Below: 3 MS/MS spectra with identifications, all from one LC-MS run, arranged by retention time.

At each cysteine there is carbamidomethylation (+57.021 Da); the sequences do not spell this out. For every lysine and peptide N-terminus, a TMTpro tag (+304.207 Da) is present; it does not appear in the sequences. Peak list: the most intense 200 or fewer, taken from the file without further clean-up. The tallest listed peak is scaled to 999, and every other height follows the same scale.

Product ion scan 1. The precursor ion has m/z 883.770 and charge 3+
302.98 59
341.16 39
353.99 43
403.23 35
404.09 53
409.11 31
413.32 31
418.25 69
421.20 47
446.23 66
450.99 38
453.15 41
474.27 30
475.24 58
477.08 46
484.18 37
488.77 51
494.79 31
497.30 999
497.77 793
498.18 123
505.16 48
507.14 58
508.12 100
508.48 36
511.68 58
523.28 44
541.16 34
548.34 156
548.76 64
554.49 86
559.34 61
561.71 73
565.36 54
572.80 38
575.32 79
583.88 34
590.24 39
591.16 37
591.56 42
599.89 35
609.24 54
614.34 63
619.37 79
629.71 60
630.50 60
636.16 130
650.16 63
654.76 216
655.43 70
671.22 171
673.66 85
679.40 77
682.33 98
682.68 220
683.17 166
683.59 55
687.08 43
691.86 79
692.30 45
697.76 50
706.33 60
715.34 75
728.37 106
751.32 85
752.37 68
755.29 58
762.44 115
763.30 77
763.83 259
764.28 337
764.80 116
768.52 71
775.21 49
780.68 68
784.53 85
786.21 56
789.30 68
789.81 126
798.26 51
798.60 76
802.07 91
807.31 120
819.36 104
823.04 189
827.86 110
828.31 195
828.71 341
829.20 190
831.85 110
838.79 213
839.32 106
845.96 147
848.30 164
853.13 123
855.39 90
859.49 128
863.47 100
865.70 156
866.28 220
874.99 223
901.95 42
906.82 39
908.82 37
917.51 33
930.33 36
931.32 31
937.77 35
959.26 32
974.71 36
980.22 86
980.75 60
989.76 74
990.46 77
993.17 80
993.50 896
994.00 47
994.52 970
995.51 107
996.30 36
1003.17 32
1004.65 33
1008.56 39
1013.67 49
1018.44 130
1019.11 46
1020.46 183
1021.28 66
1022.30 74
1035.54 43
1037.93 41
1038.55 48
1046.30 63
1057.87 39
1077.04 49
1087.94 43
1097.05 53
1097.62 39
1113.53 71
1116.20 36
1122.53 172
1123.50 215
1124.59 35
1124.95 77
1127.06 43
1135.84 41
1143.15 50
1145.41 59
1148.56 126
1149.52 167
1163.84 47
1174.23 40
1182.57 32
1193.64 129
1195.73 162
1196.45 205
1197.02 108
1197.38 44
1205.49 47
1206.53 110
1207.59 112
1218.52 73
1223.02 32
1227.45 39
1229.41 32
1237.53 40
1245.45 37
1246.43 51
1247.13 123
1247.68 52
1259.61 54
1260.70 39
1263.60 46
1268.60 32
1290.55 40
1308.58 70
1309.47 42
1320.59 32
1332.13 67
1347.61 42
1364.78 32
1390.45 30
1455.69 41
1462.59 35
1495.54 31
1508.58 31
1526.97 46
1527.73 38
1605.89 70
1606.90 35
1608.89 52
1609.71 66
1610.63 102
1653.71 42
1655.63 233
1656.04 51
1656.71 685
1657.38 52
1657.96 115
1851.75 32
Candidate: SAADELEQCFAEPPQGPLTQR selected as M+1
Assignment confidence: probable
Lower-ranked matches: none
Peak assignments:
- y3, 404.09
- y9(2+), 497.30
- y10(2+), 561.71
- y5, 614.34
- y6 or y12(2+), 671.22
- b10(2+), 728.37
- y13(2+), 751.32
- b11(2+), 764.28
- b12-H2O(2+), 819.36
- b12(2+), 828.71
- a6, 863.47
- y9, 993.50
- b16(2+), 1018.44
- b7, 1020.46
- b7 iso1, 1021.28
- y10, 1122.53
- b18(2+), 1123.50
- b8, 1148.56
- y11, 1193.64
- b9-H2O, 1290.55
- b9, 1308.58
- b9 iso1, 1309.47
- b10, 1455.69
- b12, 1655.63

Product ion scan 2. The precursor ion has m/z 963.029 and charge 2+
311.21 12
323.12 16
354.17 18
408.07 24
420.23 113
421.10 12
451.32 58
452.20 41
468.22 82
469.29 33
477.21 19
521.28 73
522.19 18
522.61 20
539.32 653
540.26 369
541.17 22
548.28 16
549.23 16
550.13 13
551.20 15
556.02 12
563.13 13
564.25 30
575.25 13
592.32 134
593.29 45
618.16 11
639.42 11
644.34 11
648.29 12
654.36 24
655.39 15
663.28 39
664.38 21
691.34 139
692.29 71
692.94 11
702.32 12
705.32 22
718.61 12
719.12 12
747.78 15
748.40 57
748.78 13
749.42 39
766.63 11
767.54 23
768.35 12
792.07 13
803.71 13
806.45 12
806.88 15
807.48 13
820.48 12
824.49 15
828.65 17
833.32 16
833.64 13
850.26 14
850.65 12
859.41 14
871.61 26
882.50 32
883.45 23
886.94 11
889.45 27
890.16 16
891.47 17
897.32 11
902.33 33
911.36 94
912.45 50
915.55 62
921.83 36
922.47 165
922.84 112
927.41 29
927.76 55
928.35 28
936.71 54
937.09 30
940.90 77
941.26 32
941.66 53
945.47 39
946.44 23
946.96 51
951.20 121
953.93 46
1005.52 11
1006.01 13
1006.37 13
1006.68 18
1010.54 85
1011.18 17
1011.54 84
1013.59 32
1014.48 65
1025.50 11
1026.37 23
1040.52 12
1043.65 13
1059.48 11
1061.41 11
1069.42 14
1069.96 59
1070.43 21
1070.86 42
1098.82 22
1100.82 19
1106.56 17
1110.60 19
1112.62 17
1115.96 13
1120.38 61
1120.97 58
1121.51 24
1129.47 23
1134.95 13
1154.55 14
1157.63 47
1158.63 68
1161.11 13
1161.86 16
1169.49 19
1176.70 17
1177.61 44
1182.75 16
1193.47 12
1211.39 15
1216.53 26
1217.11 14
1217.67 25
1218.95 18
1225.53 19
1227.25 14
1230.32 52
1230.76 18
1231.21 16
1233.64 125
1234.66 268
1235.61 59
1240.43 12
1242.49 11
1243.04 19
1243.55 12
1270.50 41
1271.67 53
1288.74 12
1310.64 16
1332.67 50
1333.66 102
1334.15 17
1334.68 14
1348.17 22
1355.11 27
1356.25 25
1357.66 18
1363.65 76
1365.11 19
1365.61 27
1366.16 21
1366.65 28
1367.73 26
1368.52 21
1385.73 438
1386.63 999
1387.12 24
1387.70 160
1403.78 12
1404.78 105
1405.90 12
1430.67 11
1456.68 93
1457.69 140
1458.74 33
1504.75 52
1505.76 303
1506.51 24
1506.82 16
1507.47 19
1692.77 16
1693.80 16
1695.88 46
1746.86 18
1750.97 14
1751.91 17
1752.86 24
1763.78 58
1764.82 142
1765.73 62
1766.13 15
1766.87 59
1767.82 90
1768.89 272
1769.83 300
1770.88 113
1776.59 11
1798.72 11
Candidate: DTAVGYVFLDAPPVR selected as M+1
Assignment confidence: secure
Lower-ranked matches: none
Peak assignments:
- b1, 420.23
- b1 iso1, 421.10
- y4-NH3, 451.32
- y4, 468.22
- y4 iso1, 469.29
- y5, 539.32
- a3, 564.25
- b3, 592.32
- b3 iso1, 593.29
- y6, 654.36
- b4, 691.34
- b4 iso1, 692.29
- b5, 748.40
- y7, 767.54
- y7 iso1, 768.35
- b6, 911.36
- b6 iso1, 912.45
- b7, 1010.54
- y9, 1013.59
- b8, 1157.63
- y10-H2O, 1158.63
- y11-NH3, 1216.53
- y11, 1233.64
- y12, 1332.67
- b10, 1385.73
- y13-NH3, 1386.63
- b11, 1456.68
- y14, 1504.75

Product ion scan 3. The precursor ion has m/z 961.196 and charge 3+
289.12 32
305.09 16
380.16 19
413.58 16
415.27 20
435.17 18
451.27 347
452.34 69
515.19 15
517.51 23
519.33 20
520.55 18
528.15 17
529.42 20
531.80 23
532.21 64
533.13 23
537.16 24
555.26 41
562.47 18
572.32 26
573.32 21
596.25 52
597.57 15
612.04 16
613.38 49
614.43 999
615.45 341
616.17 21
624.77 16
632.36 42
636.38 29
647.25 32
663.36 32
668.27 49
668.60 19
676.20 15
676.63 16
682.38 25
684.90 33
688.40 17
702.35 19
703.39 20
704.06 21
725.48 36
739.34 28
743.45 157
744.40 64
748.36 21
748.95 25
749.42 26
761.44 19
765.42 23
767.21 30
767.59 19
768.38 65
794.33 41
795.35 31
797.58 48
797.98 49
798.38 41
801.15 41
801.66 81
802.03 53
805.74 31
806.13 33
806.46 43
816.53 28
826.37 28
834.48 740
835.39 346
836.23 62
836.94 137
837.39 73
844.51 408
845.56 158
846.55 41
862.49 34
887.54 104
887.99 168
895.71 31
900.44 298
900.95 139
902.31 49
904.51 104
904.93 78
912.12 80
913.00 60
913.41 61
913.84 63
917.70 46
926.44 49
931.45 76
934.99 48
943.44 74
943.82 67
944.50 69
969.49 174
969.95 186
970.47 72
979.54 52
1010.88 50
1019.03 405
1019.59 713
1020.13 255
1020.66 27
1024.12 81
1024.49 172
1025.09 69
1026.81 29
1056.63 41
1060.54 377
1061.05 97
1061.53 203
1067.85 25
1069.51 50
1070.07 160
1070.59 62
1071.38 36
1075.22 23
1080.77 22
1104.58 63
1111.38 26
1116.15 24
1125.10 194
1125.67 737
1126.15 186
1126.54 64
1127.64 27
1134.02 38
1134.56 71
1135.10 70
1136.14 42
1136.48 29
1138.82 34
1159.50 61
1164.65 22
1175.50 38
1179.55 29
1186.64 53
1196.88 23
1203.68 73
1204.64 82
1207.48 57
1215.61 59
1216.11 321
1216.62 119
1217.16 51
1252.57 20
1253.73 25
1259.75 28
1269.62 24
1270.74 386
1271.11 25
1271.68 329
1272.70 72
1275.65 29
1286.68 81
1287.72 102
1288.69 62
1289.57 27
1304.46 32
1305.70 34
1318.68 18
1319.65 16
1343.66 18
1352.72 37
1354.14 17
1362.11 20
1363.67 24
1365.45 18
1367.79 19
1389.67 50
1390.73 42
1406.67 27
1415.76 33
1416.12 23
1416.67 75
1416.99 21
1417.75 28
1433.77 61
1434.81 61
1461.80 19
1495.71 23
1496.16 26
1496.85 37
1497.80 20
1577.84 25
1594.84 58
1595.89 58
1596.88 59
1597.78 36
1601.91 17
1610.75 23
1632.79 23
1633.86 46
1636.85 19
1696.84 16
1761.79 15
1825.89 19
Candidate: LDDSVPEPLPGAVTELVTEYK selected as M+1
Assignment confidence: secure
Lower-ranked matches: none
Peak assignments:
- y1, 451.27
- y1 iso1, 452.34
- y2, 614.43
- y2 iso1, 615.45
- y3-H2O, 725.48
- y3, 743.45
- y3 iso1, 744.40
- b5, 834.48
- b5 iso1, 835.39
- y4, 844.51
- y4 iso1, 845.56
- y13(2+), 862.49
- b6, 931.45
- b16(2+), 969.95
- b17(2+), 1019.03
- y16(2+), 1024.49
- y6, 1056.63
- b7, 1060.54
- b18-H2O(2+) or b18-NH3(2+), 1061.05
- b18(2+), 1070.07
- b19-H2O(2+), 1125.10
- b20(2+), 1216.11
- b9, 1270.74
- y8, 1286.68
- b13, 1594.84
- b13 iso1, 1595.89

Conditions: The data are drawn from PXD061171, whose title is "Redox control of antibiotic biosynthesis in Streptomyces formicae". organism=Streptomyces formicae. Sample details: material: whole-cell biomass; medium: SFM agar; time: 5 days growth. The enzyme used for digestion was trypsin. Spectra were recorded on Orbitrap Eclipse using CID fragmentation. Fragment tolerance: 0.5 m/z.